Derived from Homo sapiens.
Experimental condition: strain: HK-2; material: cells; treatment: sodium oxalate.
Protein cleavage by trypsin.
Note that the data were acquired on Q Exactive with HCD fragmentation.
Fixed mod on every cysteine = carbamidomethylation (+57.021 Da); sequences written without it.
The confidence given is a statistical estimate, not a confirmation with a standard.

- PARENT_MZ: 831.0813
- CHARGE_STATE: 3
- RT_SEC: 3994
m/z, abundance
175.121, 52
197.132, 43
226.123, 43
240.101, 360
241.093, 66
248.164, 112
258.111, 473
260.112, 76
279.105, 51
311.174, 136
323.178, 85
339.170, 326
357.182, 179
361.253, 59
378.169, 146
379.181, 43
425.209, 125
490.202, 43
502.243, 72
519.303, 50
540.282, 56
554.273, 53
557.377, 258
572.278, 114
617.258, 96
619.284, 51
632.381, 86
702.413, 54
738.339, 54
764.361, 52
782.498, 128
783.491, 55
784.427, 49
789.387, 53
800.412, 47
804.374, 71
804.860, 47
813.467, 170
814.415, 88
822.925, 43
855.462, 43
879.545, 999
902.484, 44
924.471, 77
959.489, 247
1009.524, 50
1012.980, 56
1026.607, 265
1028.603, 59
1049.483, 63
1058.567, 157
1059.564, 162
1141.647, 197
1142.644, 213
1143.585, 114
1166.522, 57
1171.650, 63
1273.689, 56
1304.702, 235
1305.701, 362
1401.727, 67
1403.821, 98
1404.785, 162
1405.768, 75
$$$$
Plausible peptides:
- EDQTGLSGGVASFVCQATGEPKPR (low, 55%)
Precursor neutral mass: 2490.222 Da
Annotation:
| m/z | ion |
|---|---|
| 175.12 | y1+ +R |
| 784.43 | y7+ |
| 855.46 | y8+ +A |
| 572.28 | y10++ +CQ |
| 924.47 | y18++ |
| 1009.52 | y20++ +GL |